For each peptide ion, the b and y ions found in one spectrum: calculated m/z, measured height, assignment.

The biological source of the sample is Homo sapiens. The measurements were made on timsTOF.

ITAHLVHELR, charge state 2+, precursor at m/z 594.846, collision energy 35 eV
286.176 71 b3
288.203 191 y2
417.246 153 y3
423.235 275 b4
536.319 124 b5
554.305 615 y4
635.388 108 b6
653.373 999 y5
766.457 526 y6
772.446 41 b7
901.489 155 b8
903.516 230 y7
974.553 145 y8
1014.573 55 b9
1075.601 57 y9

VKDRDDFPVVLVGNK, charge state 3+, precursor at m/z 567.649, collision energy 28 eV
318.177 852 y3
413.263 774 y8(2+)
417.246 744 y4
438.714 803 b7(2+)
487.241 852 b8(2+)
530.330 930 y5
536.775 607 b9(2+)
629.398 646 y6
728.466 803 y7
729.353 294 b6
737.388 862 y13(2+)
801.436 881 y14(2+)
825.519 637 y8
876.421 872 b7
972.588 696 y9
1072.542 627 b9
1087.615 999 y10

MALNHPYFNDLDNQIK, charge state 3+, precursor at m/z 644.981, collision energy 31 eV
388.255 625 y3
414.197 338 b7(2+)
502.298 575 y4
567.271 424 b5
602.266 999 b10(2+)
617.325 963 y5
658.808 668 b11(2+)
683.836 776 y11(2+)
716.322 395 b12(2+)
730.409 424 y6
752.365 546 y12(2+)
773.343 431 b13(2+)
809.386 899 y13(2+)
827.387 453 b7
845.436 525 y7
865.928 259 y14(2+)
893.914 934 b15(2+)
901.447 546 y15(2+)
959.479 244 y8
974.455 381 b8
1088.498 359 b9
1203.525 676 b10
1366.664 86 y11

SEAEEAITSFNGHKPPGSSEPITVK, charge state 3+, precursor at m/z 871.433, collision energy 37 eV
288.119 570 b3
417.162 422 b4
546.204 516 b5
556.303 711 y11(2+)
557.366 516 y5
617.241 396 b6
620.351 999 y12(2+)
686.408 409 y6
688.880 396 y13(2+)
717.391 818 y14(2+)
730.325 416 b7
773.440 329 y7
831.373 309 b8
847.947 570 y16(2+)
860.472 235 y8
917.494 241 y9
1014.547 241 y10
1111.599 141 y11

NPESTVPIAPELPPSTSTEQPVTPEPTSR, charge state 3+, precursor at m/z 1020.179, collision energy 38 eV
428.178 540 b4
460.251 134 y4
492.261 999 y9(2+)
628.294 285 b6
686.347 767 y6
765.376 523 y14(2+)
787.394 285 y7
838.430 58 b8
886.463 296 y8
905.945 465 y17(2+)
909.468 639 b9
962.487 372 y18(2+)
983.516 244 y9
1075.534 424 y20(2+)
1111.053 354 y21(2+)
1111.574 424 y10
1216.121 418 y23(2+)
1248.647 285 b12
1345.700 157 b13
1428.697 203 y13
1529.744 465 y14

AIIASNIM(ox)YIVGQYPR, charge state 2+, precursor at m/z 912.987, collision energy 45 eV
369.250 288 b4
435.235 441 y3
456.282 477 b5
570.325 189 b6
620.315 999 y5
683.409 423 b7
719.383 414 y6
830.444 576 b8
832.468 504 y7
993.507 621 b9
995.531 378 y8
1142.566 351 y9
1255.650 243 y10

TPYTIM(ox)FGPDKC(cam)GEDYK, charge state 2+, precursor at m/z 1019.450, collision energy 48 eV
310.176 323 y2
362.171 556 b3
425.203 368 y3
463.219 398 b4
723.338 706 b6
771.298 338 y6
899.393 353 y7
927.428 443 b8
1111.472 293 y9
1168.494 999 y10
1315.562 406 y11

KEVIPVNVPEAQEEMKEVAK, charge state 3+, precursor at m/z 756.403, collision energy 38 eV
470.297 999 b4
567.350 169 b5
574.356 232 y5
646.314 366 y11(2+)
666.419 401 b6
694.840 809 y12(2+)
717.385 689 b13(2+)
780.461 739 b7
801.396 570 y14(2+)
879.530 134 b8
899.456 668 y16(2+)
963.482 429 y8
1025.530 535 b18(2+)
1091.540 514 y9
1105.625 514 b10

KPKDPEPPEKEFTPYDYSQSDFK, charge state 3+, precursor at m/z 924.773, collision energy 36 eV
294.181 524 y2
469.277 475 b4
509.764 425 b9(2+)
573.811 774 b10(2+)
625.272 475 y10(2+)
638.333 524 b11(2+)
695.372 358 b6
762.391 999 b13(2+)
874.394 624 y7
1039.473 658 y17(2+)
1075.010 316 b18(2+)
1152.521 491 y19(2+)
1240.069 916 b21(2+)
1249.537 533 y10
1497.653 641 y12

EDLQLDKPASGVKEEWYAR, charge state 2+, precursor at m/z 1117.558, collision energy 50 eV
358.161 789 b3
486.219 999 b4
599.304 571 b5
714.330 496 b6
842.425 338 b7
853.384 188 y6
1097.547 68 b10
1392.691 173 y12